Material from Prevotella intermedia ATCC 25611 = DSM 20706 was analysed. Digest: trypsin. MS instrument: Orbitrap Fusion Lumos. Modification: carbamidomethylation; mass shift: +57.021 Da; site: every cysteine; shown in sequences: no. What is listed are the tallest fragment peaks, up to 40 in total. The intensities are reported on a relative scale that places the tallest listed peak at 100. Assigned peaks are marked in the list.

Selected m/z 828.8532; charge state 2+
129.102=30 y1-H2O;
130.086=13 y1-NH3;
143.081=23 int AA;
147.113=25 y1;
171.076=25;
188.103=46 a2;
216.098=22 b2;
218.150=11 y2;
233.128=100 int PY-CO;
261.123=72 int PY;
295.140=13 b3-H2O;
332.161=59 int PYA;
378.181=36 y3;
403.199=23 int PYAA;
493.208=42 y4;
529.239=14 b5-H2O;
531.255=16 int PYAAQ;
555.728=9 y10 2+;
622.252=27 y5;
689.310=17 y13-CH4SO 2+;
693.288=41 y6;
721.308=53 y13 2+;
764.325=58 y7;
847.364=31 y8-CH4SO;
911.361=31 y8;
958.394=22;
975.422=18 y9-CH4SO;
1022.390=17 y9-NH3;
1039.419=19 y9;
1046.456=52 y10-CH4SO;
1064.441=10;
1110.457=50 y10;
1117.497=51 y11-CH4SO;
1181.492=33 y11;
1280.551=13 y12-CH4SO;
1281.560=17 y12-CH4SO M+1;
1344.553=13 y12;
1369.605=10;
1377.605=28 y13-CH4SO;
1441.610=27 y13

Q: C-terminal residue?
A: It is lysine (K).

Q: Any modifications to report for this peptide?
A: Yes, the peptide is modified: oxidation on M8.

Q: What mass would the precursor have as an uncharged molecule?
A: Computed: 1655.692 Da. Method: (m/z − 1.00728) × 2.

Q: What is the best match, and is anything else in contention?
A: NTPYAAQM[Oxidation]AAEDCAK
ID confidence: 99%

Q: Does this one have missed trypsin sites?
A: Zero missed sites.

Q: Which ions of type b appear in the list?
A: b2.